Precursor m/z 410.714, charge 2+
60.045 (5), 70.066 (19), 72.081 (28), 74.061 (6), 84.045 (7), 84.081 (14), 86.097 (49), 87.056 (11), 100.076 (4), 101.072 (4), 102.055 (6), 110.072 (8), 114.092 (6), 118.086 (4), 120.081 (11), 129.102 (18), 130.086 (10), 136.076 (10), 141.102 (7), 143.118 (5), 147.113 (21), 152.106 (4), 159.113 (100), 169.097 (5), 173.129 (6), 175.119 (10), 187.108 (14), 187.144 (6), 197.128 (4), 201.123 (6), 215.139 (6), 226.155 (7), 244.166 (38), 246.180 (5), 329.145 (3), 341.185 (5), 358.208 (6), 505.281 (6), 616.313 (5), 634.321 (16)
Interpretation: SVEFNPK
Match confidence: near certain, 99%
Close rivals: none
Cleavages seen: 5 of 6
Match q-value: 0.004
Source protein: PAN domain protein (noah-2, Q9XUE5)
Position in protein: 258-264
Protein's organism: Caenorhabditis elegans
Precursor neutral mass: 819.413 Da
Order not fixed by the main ion series: S1-V2
Ions assigned: y1 (147.11); y2 (244.17); y3 (358.21); y4 (505.28); y5 (634.32); b2 (187.11); y1-H2O (129.10); y1-NH3 (130.09); y2-H2O (226.16); y3-NH3 (341.19); y5-H2O (616.31); b2-H2O (169.10); a1 (60.05); a2 (159.11); imm. P (70.07); imm. V (72.08); imm. E-H2O (84.05); imm. K-NH3 (84.08); imm. N (87.06); imm. E (102.06); imm. F (120.08)

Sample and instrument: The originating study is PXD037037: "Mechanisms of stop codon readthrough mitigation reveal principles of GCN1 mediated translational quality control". The study covers Caenorhabditis elegans and Homo sapiens. Enzyme used for proteolysis: trypsin. Recorded with HCD fragmentation (instrument: Q Exactive HF).